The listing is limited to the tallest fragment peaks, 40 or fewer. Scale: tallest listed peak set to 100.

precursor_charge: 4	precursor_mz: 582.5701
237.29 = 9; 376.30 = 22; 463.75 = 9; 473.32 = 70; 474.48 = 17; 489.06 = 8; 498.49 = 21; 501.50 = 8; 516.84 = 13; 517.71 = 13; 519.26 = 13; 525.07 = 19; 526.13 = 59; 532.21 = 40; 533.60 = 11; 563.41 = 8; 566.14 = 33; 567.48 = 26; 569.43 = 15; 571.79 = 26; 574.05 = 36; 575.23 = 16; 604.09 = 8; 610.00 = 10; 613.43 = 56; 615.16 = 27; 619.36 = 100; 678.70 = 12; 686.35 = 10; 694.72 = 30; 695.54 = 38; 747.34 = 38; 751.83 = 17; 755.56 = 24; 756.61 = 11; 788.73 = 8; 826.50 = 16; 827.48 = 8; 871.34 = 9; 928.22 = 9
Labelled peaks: -
Best hit: unassigned

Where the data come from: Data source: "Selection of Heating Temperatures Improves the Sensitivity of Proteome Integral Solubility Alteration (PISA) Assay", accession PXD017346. Origin (species): Homo sapiens. Conditions of this sample: material: cell line lysate. The digestion used trypsin. MS instrument: Orbitrap Fusion | fragmentation: CID. Low-resolution MS/MS; allow 0.5 m/z on fragment masses.